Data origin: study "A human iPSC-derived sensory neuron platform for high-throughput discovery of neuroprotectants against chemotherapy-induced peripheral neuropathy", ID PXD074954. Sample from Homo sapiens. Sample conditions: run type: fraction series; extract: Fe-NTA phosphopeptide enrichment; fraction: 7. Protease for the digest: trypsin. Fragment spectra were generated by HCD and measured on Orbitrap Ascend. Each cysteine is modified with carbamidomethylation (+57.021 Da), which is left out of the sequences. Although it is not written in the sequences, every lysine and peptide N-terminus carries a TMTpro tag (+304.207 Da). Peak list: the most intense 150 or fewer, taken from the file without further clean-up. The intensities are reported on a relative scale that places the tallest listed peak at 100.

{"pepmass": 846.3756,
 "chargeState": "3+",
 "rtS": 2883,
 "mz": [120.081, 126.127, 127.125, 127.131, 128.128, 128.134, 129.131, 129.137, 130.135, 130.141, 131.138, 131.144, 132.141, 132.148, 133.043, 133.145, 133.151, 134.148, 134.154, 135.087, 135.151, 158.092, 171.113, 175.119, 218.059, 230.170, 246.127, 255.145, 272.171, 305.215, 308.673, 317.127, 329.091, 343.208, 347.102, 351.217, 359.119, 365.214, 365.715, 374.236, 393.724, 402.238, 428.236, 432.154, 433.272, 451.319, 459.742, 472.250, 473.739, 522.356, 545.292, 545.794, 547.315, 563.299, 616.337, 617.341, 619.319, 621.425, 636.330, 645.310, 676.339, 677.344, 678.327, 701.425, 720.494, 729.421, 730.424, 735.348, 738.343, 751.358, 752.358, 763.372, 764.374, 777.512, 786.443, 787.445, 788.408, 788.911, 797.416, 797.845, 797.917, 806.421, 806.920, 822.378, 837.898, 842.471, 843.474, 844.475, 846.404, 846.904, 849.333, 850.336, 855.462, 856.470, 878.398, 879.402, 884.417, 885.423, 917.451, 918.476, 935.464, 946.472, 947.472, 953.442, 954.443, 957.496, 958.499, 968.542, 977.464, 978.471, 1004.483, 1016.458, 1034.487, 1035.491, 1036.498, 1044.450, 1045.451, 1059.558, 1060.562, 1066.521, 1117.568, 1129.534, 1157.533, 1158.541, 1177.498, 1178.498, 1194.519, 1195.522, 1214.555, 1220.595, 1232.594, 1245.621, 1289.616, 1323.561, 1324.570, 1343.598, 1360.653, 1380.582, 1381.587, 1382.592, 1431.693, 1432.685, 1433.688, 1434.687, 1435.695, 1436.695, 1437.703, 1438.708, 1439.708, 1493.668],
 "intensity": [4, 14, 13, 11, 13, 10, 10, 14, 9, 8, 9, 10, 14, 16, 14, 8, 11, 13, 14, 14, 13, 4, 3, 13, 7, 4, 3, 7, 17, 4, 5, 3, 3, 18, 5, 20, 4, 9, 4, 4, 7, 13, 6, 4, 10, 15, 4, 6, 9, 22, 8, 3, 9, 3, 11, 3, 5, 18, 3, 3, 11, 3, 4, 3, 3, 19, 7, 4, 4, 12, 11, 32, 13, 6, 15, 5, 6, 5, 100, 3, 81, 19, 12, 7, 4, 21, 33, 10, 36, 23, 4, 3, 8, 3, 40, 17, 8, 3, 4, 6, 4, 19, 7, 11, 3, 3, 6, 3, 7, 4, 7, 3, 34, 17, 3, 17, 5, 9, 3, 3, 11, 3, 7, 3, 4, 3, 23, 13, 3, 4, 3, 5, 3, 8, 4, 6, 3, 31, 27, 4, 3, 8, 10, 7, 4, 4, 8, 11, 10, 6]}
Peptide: QNS(ph)LGCIGECGVDSGFEAPR
Assignment confidence: 0.99
Chemical formula: C95[13C]7H163N28[15N]2O39PS2; Precursor mass error: +0.1 ppm; Intensity explained: 52%; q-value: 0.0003; Organism: Homo sapiens; Observed mass: 2536.105 Da; Order not fixed by the main ion series: S3-G5
Peak identities: 120.08 is imm. F, 126.13 is tag reporter, 127.13 is tag reporter, 127.13 is tag reporter, 128.13 is tag reporter, 128.13 is tag reporter, 129.13 is tag reporter, 129.14 is tag reporter, 130.14 is tag reporter, 130.14 is tag reporter, 131.14 is tag reporter, 131.14 is tag reporter, 132.14 is tag reporter, 132.15 is tag reporter, 133.04 is imm. C(cam), 133.15 is tag reporter, 133.15 is tag reporter, 134.15 is tag reporter, 134.15 is tag reporter, 135.15 is tag reporter, 158.09 is y1-NH3, 171.11 is internal LG, 175.12 is y1, 218.06 is internal GC, 255.15 is y2-NH3, 272.17 is y2, 305.22 is cleaved tag, 317.13 is internal CGV, 329.09 is internal GEC-H2O, 343.21 is y3, 347.10 is internal GEC, 432.15 is internal CGVD, 433.27 is b1, 472.25 is y4, 547.32 is b2, 616.34 is b3-H3PO4, 617.34 is b3-H3PO4+i, 619.32 is y5, 676.34 is y6, 677.34 is y6+i, 729.42 is b4-H3PO4, 730.42 is b4-H3PO4+i, 763.37 is y7, 764.37 is y7+i, 786.44 is b5-H3PO4, 787.45 is b5-H3PO4+i, 878.40 is y8, 879.40 is y8+i, 884.42 is b5, 885.42 is b5+i, 946.47 is b6-H3PO4, 947.47 is b6-H3PO4+i, 977.46 is y9, 978.47 is y9+i, 1016.46 is a6, 1034.49 is y10, 1035.49 is y10+i, 1036.50 is y10+2i, 1044.45 is b6, 1045.45 is b6+i, 1059.56 is b7-H3PO4, 1060.56 is b7-H3PO4+i, 1129.53 is a7, 1157.53 is b7, 1158.54 is b7+i, 1177.50 is y11-NH3, 1178.50 is y11-NH3+i, 1194.52 is y11, 1195.52 is y11+i, 1214.56 is b8, 1245.62 is b9-H3PO4, 1323.56 is y12, 1324.57 is y12+i, 1343.60 is b9, 1380.58 is y13, 1381.59 is y13+i, 1382.59 is y13+2i, 1493.67 is y14